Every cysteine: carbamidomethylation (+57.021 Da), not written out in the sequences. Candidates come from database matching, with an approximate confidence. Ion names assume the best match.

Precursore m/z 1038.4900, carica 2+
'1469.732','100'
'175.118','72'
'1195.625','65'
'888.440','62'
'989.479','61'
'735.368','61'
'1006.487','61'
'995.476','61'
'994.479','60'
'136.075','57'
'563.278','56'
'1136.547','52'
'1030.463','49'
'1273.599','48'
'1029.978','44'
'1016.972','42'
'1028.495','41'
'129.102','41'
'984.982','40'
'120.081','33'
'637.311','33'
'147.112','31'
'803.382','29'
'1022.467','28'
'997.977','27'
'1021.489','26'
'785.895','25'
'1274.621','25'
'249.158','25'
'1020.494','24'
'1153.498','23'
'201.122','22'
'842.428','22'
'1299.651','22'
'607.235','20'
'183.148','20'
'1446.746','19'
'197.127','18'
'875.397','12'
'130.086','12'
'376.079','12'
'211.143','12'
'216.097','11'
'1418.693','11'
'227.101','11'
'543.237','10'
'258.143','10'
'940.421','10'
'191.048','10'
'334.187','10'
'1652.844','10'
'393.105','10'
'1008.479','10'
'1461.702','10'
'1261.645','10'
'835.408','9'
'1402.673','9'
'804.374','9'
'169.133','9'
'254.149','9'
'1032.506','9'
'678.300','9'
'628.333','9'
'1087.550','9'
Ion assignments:
175.118: y1 +R
563.278: y5
678.300: y6 +D
888.440: y8 +PL
989.479: y9 +T
1136.547: y10 +F
1273.599: y11 +H
637.311: y11^2
1469.732: y13 +PV
735.368: y13^2
785.895: y14^2 +T
842.428: y15^2 +L
191.048: b1 +[Carbamyl]-M[Oxidation]
393.105: b3 +SD
607.235: b5 +LT
940.421: b8 +PVH
543.237: b5-64
1006.487: precursor-64^2
1029.978: precursor-17^2
169.133: PV-28 internal
183.148: PL-28 internal
197.127: PV internal
211.143: PL internal
334.187: PVH internal
120.081: immonium F
Possible sequences: {"[Carbamyl]-M[Oxidation]SDLTPVHFTPLDSSVDR": "very likely"}
Mods: carbamylation on the N-terminus and oxidation on M1
Formula: C88H138N24O32S
Theoretical neutral mass: 2074.9630 Da
Matched intensity: 48%
Cleavages seen: 11 of 17
From protein: Nitric oxide synthase-interacting protein (NOSIP, Q9Y314)
Location: 194-211
Species: Homo sapiens
Observed mass: 2074.965 Da

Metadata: The biological material was derived from Homo sapiens. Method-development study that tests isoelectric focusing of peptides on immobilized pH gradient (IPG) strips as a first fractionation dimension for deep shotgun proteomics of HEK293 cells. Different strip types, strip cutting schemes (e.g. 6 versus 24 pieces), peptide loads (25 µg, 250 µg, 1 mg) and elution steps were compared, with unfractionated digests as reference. Sample conditions: run type: fraction series; strain: HEK293; material: cells; dose: 1 mg peptide; fraction: 01. Enzyme: trypsin. MS/MS fragmentation: HCD.